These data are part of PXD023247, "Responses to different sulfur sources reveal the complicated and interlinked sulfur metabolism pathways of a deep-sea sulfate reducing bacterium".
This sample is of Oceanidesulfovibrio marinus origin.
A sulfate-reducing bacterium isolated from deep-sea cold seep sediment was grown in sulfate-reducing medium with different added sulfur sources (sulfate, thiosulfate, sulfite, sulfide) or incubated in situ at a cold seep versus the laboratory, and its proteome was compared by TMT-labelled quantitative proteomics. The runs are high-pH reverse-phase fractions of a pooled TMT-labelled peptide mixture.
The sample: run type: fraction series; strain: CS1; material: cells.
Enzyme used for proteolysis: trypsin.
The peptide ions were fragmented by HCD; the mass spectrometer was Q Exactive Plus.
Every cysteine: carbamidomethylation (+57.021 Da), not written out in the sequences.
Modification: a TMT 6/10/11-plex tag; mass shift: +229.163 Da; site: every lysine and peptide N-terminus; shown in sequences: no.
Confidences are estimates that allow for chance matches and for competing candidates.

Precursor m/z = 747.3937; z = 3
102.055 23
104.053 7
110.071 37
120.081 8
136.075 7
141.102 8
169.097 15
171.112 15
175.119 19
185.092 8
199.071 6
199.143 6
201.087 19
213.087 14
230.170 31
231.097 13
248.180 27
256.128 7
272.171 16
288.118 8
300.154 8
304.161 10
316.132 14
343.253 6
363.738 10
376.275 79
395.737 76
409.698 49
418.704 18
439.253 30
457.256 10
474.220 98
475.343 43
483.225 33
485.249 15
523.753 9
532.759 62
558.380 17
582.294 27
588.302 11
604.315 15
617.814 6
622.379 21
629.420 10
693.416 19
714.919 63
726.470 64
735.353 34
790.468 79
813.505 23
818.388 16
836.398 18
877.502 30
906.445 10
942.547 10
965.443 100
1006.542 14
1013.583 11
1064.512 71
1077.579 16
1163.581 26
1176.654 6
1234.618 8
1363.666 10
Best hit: DTTGMTEVVAESPAM(ox)VK (0.99)
Molecular formula: C89[13C]8H164N20[15N]2O33S2; Monoisotopic mass: 2239.1482 Da; Intensity explained: 66%; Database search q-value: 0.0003; From protein: Sigma-54-dependent Fis family transcriptional regulator (DQK91_20225, A0A6P1ZF02); Measured neutral mass: 2239.159 Da; Order taken from the database: D1-G4
Fragment matches: 376.275 = y1 +K; 475.343 = y2 +V; 622.379 = y3 +M(ox); 693.416 = y4 +A; 790.468 = y5 +P; 395.737 = y5²⁺; 877.502 = y6 +S; 439.253 = y6²⁺; 1006.542 = y7 +E; 1077.579 = y8 +A; 1176.654 = y9 +V; 604.315 = b4; 735.353 = b5 +M; 836.398 = b6 +T; 965.443 = b7 +E; 1064.512 = b8 +V; 1163.581 = b9 +V; 1234.618 = b10 +A; 1363.666 = b11 +E; 558.380 = y3-CH4SO; 629.420 = y4-CH4SO; 726.470 = y5-CH4SO; 363.738 = y5-CH4SO²⁺; 813.505 = y6-CH4SO; 942.547 = y7-CH4SO; 1013.583 = y8-CH4SO; 818.388 = b6-H2O; 141.102 = internal PA-CO; 169.097 = internal PA; 171.112 = internal VA; 185.092 = internal SP; 199.143 = internal VV; 201.087 = internal AE; 213.087 = internal TE-H2O; 231.097 = internal TE; 256.128 = internal SPA; 288.118 = internal AES; 300.154 = internal VAE; 316.132 = internal PAM(ox); 102.055 = imm E; 104.053 = imm M; 230.170 = whole tag